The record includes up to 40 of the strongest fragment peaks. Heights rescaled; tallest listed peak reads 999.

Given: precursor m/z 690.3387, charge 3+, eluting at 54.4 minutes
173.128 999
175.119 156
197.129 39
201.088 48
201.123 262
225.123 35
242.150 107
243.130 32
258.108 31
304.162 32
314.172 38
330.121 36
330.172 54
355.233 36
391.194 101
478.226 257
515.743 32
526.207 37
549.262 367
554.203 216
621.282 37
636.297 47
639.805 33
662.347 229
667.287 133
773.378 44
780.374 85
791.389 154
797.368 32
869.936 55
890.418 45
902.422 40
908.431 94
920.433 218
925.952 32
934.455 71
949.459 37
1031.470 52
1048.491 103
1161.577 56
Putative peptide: unassigned
Observed mass: 2067.994 Da

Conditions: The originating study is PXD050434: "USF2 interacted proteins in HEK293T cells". Origin (species): Homo sapiens. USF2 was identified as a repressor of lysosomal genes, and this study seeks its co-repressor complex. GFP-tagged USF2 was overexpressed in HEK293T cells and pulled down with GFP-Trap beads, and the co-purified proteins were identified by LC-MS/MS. Recorded for this sample: strain: HEK293T; material: cells; genotype: overexpression of GFP-USF2; treatment: GFP-Trap pull-down (bait GFP-USF2); extract: GFP-Trap eluate. The protease used was trypsin. Peptides were fragmented with HCD and the spectra were recorded on Orbitrap Exploris 240.